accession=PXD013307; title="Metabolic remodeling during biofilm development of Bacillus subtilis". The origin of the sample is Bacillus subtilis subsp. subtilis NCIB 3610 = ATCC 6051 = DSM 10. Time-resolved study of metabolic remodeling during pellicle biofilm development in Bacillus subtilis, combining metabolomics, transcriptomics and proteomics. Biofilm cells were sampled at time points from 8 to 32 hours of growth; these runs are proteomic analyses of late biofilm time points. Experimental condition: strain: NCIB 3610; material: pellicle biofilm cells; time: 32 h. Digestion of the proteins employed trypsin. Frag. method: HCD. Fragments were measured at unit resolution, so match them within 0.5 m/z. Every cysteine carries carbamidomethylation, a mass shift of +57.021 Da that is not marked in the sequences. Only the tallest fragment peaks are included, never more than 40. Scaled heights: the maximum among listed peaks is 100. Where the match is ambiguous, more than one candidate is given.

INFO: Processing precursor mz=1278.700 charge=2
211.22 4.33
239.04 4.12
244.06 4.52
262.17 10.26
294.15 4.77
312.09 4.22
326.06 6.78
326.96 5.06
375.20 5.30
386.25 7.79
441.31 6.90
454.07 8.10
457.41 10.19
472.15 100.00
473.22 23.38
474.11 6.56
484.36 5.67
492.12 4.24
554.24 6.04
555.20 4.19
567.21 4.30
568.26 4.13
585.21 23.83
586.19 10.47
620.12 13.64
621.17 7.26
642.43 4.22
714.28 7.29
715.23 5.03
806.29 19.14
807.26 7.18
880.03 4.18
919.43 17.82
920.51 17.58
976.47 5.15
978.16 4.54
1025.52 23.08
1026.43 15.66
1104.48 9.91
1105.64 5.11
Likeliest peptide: KQEAYWLGQLGGSLPTLELPLDK
Assignment confidence: fairly confident
Close rivals: none
Mods: none
Bond coverage: 13 of 22
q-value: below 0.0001
From protein: Plipastatin synthase subunit B (ppsB, P39846)
Position in protein: 1231-1253
Taxon: Bacillus subtilis
Order not shown by the fragments: K1-E3, L10-L14, P15-L17, D22-K23
Fragment ions: {"b(2)-H2O": 239.04, "y(2)-H2O": 244.06, "y(2)": 262.17, "y(3)": 375.20, "b(3)": 386.25, "y(4)-H2O": 454.07, "b(4)": 457.41, "y(4)": 472.15, "y(4) 13C": 473.22, "y(5)-H2O": 567.21, "y(5)": 585.21, "y(5) 13C": 586.19, "b(5)": 620.12, "b(5) 13C": 621.17, "y(6)": 714.28, "b(6)": 806.29, "b(6) 13C": 807.26, "b(7)": 919.43, "b(8)": 976.47, "y(9)": 1025.52, "y(9) 13C": 1026.43, "b(9)": 1104.48, "b(9) 13C": 1105.64}